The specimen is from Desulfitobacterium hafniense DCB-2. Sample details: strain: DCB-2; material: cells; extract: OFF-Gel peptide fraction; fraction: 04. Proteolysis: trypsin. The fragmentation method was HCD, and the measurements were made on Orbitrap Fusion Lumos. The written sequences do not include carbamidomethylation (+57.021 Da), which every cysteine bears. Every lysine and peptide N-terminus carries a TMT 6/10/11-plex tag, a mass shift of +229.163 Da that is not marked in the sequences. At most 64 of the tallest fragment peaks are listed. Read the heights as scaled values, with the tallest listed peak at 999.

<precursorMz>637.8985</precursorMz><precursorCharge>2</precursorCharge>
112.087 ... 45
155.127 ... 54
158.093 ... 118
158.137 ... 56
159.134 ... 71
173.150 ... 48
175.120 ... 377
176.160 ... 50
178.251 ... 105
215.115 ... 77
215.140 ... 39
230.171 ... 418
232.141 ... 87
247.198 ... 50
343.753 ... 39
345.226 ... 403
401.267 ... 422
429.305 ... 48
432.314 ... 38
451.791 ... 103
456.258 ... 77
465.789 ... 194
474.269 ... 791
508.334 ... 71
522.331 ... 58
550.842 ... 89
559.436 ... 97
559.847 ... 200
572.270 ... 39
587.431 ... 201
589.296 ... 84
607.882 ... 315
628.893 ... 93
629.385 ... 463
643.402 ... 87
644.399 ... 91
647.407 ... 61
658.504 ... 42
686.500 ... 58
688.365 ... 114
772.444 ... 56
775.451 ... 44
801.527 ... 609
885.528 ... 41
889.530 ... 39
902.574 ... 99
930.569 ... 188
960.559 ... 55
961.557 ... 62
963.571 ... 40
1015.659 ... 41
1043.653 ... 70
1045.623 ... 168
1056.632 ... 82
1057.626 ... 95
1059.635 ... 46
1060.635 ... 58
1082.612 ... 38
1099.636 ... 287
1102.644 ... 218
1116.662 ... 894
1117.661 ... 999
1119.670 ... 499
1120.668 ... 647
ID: KVDELGR
Certainty: firm, 99%
Competing matches: none in contention
Elemental formula: C50[13C]8H101N13[15N]2O16 | Calculated mass: 1273.7760 Da | Precursor mass error: +5.1 ppm | Intensity explained: 44% | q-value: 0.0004 | Protein: Transcriptional regulator, AbrB family (Dhaf_0065, B8FY29) | Species: Desulfitobacterium hafniense | Measured neutral mass: 1273.782 Da | Order not fixed by the main ion series: none
Labelled peaks: y1 175.120, y2 232.141, y3 345.226, y4 474.269, y5 589.296, y6 688.365, b1 587.431, b2 686.500, b3 801.527, b4 930.569, b4(2+) 465.789, b5 1043.653, b5(2+) 522.331, b6(2+) 550.842, y1-17 158.093, y2-17 215.115, y4-18 456.258, y5-17 572.270, a1 559.436, a2 658.504, a4 902.574, a5 1015.659, precursor-18(2+) 628.893, precursor-17(2+) 629.385, imm(R-17) 112.087, whole tag 230.171